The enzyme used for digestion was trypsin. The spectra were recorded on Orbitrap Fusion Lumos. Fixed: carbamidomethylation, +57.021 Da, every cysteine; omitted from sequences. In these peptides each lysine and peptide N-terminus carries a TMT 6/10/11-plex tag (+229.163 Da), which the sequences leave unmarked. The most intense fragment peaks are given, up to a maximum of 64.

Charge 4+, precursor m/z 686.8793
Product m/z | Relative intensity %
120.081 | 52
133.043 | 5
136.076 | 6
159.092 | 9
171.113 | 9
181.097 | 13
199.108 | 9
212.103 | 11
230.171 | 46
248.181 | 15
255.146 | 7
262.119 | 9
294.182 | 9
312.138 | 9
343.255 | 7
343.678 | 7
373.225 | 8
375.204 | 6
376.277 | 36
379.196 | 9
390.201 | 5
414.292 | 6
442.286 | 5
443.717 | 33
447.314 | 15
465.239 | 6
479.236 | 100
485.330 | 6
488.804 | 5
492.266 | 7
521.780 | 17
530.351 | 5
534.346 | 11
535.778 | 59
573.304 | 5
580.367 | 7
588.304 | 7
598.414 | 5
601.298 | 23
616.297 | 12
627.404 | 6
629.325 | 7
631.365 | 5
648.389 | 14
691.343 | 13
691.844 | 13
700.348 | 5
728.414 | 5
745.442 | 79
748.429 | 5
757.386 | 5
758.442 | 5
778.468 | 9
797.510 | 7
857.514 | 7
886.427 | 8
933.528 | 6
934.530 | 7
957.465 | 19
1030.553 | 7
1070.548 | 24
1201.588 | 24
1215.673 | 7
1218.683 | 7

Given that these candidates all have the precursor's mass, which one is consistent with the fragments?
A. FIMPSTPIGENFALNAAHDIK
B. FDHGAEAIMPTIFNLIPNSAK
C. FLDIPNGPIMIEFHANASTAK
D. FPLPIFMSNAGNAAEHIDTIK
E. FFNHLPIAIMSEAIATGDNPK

The answer is FDHGAEAIMPTIFNLIPNSAK, option B. Counting the matched b and y ions gives 1 for A, 20 for B, 2 for C, 2 for D and 1 for E.

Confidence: almost certain, 99%
Fragment annotation:
376.28  y_1
447.31  y_2
534.35  y_3
648.39  y_4
745.44  y_5
373.23  y_5 2+
492.27  b_2
629.33  b_3
343.68  b_4 2+
757.39  b_5
379.20  b_5 2+
886.43  b_6
443.72  b_6 2+
957.47  b_7
479.24  b_7 2+
1070.55  b_8
535.78  b_8 2+
1201.59  b_9
601.30  b_9 2+
700.35  b_11 2+
631.37  y_4-NH3
728.41  y_5-NH3
691.34  b_11-H2O 2+
171.11  PT-CO internal
181.10  PT-H2O internal
199.11  PT internal
212.10  PN internal
262.12  FN internal
375.20  IFN internal
573.30  PTIFN internal
120.08  F immonium
230.17  whole tag
691.84  b_11-H2O 2+ M+1